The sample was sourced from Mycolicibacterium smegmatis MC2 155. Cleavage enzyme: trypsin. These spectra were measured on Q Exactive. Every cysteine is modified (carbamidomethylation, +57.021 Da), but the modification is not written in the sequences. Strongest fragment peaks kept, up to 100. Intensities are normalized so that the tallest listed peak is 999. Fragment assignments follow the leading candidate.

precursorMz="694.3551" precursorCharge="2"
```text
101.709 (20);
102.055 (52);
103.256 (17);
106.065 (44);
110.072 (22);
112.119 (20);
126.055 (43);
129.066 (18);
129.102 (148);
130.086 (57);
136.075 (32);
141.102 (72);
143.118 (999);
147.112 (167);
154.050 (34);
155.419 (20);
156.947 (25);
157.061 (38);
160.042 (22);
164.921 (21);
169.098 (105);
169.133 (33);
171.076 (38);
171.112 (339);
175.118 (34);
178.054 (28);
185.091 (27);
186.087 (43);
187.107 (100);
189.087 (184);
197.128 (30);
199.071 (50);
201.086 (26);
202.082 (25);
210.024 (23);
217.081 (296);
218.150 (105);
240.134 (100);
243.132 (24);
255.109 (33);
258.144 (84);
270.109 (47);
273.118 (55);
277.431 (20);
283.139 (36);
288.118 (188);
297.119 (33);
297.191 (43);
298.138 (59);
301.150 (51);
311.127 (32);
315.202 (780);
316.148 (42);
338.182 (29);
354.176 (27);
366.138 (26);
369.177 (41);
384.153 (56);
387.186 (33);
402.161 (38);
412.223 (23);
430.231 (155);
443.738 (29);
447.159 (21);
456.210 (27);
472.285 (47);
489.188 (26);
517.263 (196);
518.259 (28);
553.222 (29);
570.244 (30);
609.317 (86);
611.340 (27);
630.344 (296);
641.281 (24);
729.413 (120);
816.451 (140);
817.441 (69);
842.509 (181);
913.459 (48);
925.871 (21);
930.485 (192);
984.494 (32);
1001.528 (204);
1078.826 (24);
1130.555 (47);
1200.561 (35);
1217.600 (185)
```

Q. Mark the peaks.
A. y1 +K 147.112, y2 +A 218.150, y3 +P 315.202, y4 +D 430.231, y5 +S 517.263, y6 +L 630.344, y7 +V 729.413, y8 +S 816.451, y9 +N 930.485, y10 +A 1001.528, y11 +E 1130.555, y12 +S 1217.600, b2 +AV 171.112, b3 +S 258.144, b4 +E 387.186, y1-H2O 129.102, y1-NH3 130.086, y3-H2O 297.191, y4-H2O 412.223, y9-NH3 913.459, y10-NH3 984.494, y12-NH3 1200.561, b3-H2O 240.134, b4-H2O 369.177, b7-H2O 641.281, a2 143.118, int PA-CO 141.102, int PA 169.098, int AN 186.087, int VS 187.107, int SE-CO 189.087, int SE-H2O 199.071, int EA 201.086, int NS 202.082, int SE 217.081, int ANS-H2O 255.109, int SEA-H2O 270.109, int ANS 273.118, int NSV-H2O 283.139, int SEA 288.118, int VSE-H2O 298.138, int NSV 301.150, int VSE 316.148, int SEAN 402.161, imm. E 102.055

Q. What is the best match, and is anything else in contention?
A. AVSEANSVLSDPAK (confidence 99%)